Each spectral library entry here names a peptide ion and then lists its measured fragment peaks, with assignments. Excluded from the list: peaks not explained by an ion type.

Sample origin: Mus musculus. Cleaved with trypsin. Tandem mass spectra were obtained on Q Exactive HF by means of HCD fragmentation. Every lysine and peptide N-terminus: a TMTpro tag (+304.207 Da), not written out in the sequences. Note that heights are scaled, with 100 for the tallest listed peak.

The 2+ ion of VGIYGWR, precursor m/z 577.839
[
112.087[9] = Imm-R-NH3
136.076[39] = Imm-Y
158.093[30] = y1-NH3
159.092[77] = Imm-W
175.119[100] = y1
305.215[34] = whole tag
334.177[10] = int. GIY
344.172[26] = y2-NH3
376.288[27] = a1
401.194[25] = y3-NH3
404.283[67] = b1
407.172[10] = int. YGW
418.220[14] = y3
461.305[44] = b2
546.395[21] = a3
564.259[31] = y4-NH3
574.390[72] = b3
581.286[15] = y4
734.364[10] = y6-NH3
737.454[25] = b4
751.391[34] = y6
794.477[33] = b5
]
Reliability: 0.99

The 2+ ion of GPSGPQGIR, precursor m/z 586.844
[
112.088[8] = Imm-R-NH3
158.093[18] = y1-NH3
175.120[100] = y1
283.142[16] = int. GPQ
305.215[14] = whole tag
328.199[9] = y3-NH3
345.226[6] = y3
362.238[18] = b1
396.226[8] = int. PQGI
467.227[15] = int. PSGPQ
524.249[8] = int. PSGPQG
546.325[21] = b3
553.312[12] = y5-NH3
570.339[14] = y5
603.347[55] = b4
610.334[7] = y6-NH3
627.360[18] = y6
714.393[8] = y7
794.419[12] = y8-NH3
800.462[7] = a6
811.446[27] = y8
828.462[14] = b6
885.482[23] = b7
981.530[8] = b8-NH3
]
Reliability: 0.99